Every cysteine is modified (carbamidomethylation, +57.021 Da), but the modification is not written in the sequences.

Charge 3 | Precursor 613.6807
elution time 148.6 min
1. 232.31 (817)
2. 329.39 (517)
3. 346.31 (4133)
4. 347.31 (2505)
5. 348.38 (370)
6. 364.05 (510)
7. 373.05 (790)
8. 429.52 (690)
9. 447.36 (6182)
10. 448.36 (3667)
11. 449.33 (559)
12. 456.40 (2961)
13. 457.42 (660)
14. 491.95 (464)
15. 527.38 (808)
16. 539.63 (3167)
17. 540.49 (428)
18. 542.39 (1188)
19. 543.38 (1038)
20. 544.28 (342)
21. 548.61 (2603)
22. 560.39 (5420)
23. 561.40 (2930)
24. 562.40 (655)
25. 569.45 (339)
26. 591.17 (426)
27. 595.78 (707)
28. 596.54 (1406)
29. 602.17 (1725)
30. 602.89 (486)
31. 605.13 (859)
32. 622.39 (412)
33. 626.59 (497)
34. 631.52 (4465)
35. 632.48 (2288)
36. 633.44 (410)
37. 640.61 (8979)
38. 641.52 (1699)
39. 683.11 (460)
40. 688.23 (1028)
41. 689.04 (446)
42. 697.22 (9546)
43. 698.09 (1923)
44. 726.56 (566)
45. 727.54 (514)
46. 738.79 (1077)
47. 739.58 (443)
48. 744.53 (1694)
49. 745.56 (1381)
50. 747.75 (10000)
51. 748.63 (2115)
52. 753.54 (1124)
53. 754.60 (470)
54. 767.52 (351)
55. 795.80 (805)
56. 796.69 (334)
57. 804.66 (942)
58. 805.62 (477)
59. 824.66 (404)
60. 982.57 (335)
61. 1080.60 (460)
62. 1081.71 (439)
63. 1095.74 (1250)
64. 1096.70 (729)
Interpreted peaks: 747.75: b14^2 | 697.22: b13^2 | 640.61: b12^2 | 447.36: y4 | 560.39: y5 | 631.52: y6 | 346.31: y3 | 539.63: b10-18^2 | 456.40: b4 | 548.61: b10^2 | 632.48: y6+i | 744.53: y7 | 1095.74: b10 | 542.39: y5-18 | 688.23: b13-18^2 | 804.66: b15^2 | 605.13: b11^2 | 232.31: y2 | 795.80: b15-18^2 | 1096.70: b10+i | 429.52: y8^2 | 457.42: b4+i | 726.56: y7-18 | 491.95: b9^2 | 982.57: b9
Sequences that fit: {"KVDLPDNLSIIALTNGR": "99%"}
PTMs: none
Molecular formula: C80H139N23O26
Calculated mass: 1838.0262 Da
Precursor mass error: -3.2 ppm
Backbone bonds with an ion: 8 of 16
Species: Amphora coffeiformis

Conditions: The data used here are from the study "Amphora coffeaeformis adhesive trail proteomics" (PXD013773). Sample organism: Amphora coffeiformis. The sample: material: adhesive trail material. Proteolysis was carried out with trypsin. Ions fragmented via CID. The fragment scans are low resolution (about ±0.5 m/z).